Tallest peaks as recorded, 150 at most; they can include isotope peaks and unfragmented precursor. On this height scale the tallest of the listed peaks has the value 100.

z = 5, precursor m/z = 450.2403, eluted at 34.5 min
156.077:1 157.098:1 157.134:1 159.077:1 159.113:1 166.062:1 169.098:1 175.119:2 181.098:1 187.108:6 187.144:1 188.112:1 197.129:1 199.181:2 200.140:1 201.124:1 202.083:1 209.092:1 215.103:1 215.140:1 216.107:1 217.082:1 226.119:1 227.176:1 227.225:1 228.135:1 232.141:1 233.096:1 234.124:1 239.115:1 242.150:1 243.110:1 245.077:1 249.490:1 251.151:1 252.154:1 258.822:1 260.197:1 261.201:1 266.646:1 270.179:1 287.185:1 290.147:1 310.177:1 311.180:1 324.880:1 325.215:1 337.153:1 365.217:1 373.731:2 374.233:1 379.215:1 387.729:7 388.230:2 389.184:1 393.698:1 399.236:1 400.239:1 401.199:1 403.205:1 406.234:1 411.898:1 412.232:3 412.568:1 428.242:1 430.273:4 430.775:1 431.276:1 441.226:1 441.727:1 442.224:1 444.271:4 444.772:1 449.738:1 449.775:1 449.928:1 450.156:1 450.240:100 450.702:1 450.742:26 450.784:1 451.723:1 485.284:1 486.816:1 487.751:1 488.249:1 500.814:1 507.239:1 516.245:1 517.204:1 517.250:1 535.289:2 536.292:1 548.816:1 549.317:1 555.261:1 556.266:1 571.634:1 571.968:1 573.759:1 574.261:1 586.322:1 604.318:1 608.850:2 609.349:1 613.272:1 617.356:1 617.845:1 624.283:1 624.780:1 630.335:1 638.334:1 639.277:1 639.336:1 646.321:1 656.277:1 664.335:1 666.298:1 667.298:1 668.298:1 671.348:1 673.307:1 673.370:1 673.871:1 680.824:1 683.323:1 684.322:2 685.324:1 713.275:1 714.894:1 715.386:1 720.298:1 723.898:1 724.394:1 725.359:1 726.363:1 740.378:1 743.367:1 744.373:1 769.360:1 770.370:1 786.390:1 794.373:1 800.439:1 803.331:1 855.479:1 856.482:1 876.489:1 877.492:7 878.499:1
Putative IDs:
  RLNRPHIITDETHEPQYK 99%
Modifications: none
Molecular formula: C98H155N31O30
Theoretical neutral mass: 2246.1556 Da
Matched intensity: 54%
Residues the ladder does not order: R1-H6, P15-Q16, Y17-K18
Assignments: 310.177 y2; 535.289 y4; 664.335 y5; 401.199 y6^2; 516.245 y8^2; 573.759 y9^2; 624.283 y10^2; 680.824 y11^2; 387.729 b6^2; 258.822 b6^3; 444.271 b7^2; 500.814 b8^2; 608.850 b10^2; 406.234 b10^3; 673.370 b11^2; 723.898 b12^2; 571.634 b14^3; 646.321 y5-18; 507.239 y8-18^2; 379.215 b6-17^2; 714.894 b12-18^2; 715.386 b12-17^2; 450.240 precursor^5; 389.184 internal PQY; 311.180 y2 M+1; 388.230 b6^2 M+1; 444.772 b7^2 M+1; 536.292 y4 M+1; 571.968 b14^3 M+1; 574.261 y9^2 M+1; 609.349 b10^2 M+1; 624.780 y10^2 M+1; 673.871 b11^2 M+1; 724.394 b12^2 M+1

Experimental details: Derived from Danio rerio. Digestion protease: trypsin. Ion dissociation was performed by HCD.